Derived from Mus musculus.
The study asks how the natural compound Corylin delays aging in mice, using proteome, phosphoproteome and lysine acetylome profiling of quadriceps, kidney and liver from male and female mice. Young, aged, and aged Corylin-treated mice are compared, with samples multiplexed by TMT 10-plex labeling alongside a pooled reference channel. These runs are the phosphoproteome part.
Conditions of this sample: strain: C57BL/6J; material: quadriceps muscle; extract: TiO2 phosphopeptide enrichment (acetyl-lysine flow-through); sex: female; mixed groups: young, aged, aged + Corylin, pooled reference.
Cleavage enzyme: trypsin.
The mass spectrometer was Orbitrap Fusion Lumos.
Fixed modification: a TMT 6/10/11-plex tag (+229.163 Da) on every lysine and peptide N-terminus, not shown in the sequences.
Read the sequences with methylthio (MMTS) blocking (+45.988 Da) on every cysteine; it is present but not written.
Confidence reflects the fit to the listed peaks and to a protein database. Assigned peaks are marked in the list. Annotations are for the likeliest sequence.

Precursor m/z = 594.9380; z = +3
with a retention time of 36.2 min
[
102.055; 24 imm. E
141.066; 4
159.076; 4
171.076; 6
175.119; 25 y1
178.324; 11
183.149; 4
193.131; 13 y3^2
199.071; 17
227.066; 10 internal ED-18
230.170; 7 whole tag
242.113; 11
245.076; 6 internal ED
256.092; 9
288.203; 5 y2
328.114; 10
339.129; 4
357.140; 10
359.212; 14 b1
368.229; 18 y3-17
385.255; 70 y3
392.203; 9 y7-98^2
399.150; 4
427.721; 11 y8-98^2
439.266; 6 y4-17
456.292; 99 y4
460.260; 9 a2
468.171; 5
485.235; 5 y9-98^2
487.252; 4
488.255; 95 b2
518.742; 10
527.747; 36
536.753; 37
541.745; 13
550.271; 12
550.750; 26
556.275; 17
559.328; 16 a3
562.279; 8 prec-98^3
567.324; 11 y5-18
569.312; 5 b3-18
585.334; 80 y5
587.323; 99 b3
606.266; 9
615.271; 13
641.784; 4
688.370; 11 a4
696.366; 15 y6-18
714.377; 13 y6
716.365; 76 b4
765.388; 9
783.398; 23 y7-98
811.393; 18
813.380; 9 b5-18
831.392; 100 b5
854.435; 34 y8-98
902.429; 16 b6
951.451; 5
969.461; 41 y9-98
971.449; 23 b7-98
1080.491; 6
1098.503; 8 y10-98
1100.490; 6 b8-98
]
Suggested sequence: EEVEDAS[+79.9663]EEAPLR
Confidence: near certain
Mods: phosphorylation on S7 | Calculated mass: 1781.7923 Da | Share of listed intensity explained: 76% | Cleavages seen: 12 of 12 | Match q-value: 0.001 | Protein: Isoform 2 of Sarcalumenin (Srl, Q7TQ48-1) | Position in protein: 458-470 | Order not fixed by the main ion series: none